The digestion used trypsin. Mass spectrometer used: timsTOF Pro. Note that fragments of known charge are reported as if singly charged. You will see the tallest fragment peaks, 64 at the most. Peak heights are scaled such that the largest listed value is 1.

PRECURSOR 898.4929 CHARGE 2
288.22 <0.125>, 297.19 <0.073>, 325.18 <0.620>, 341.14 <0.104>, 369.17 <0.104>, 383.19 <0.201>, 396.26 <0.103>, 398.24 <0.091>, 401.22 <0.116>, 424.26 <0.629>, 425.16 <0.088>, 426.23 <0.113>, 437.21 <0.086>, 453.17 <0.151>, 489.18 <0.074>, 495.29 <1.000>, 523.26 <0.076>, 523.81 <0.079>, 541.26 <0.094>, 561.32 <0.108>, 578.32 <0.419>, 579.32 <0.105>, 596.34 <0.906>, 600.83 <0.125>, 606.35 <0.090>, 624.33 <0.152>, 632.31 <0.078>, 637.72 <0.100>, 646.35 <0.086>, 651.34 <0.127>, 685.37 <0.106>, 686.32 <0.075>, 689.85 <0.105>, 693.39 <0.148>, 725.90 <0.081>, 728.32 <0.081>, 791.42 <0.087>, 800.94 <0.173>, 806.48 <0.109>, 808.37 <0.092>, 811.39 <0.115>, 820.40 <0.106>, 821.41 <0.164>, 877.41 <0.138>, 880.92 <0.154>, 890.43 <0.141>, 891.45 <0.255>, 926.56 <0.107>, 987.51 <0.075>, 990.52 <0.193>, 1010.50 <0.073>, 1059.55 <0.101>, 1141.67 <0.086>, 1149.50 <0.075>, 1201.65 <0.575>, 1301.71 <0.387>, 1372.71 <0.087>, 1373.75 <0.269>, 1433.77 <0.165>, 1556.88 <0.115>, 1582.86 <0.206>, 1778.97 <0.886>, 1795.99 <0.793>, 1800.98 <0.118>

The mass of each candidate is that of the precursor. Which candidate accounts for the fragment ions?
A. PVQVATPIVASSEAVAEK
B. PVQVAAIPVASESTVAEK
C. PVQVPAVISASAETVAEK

It's A: PVQVATPIVASSEAVAEK.

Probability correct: 0.99
Assignments: y6 646.35, y8 820.40, y9 891.45, y10 990.52, y12 2+ 600.83, y13 1301.71, y13 2+ 651.34, y14 1372.71, b3 325.18, b4 424.26, b5 495.29, b6 596.34, b7 693.39, b8 806.48, y16-NH3 1582.86, y16-H2O 2+ 791.42, b6-H2O 578.32, b6-NH3 579.32, a3 297.19, a4 396.26, precursor 1795.99